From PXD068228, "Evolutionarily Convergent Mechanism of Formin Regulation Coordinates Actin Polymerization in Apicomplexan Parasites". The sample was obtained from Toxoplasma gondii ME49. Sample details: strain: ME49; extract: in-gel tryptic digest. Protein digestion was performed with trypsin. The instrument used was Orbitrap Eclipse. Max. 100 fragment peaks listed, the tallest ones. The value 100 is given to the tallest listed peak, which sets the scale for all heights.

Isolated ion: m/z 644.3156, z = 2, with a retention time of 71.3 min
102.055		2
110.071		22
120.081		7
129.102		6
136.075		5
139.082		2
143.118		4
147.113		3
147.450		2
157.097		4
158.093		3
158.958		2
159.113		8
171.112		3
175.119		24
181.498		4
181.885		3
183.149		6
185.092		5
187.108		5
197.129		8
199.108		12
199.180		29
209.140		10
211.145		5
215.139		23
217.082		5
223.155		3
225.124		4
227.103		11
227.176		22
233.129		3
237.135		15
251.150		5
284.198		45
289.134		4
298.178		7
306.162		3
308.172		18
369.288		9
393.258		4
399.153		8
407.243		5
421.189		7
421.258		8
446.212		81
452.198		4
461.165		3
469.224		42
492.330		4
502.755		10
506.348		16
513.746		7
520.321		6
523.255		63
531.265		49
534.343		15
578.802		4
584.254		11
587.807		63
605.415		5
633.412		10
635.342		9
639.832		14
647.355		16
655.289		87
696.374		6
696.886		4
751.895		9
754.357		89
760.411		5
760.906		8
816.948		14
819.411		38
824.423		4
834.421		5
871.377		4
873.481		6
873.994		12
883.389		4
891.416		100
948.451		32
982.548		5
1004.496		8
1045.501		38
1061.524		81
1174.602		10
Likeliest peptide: ELPEGDLLMDR
Certainty: almost certain, 99%
Formula: C54H90N14O20S; Precursor error: -0.8 ppm; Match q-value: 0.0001; Source protein: Phospholipase (TGME49_306330, S8EYN1); Residues: 389-399; Organism: Toxoplasma gondii; Measured neutral mass: 1286.617 Da
Fragment ions: y1 175.119 | y3 421.189 | y5 647.355 | y7 819.411 | y8 948.451 | y9 1045.501 | y9++ 523.255 | b4 469.224 | b7 754.357 | y1-NH3 158.093 | b2-H2O 225.124 | a1 102.055 | a2 215.139 | internal PEGD 399.153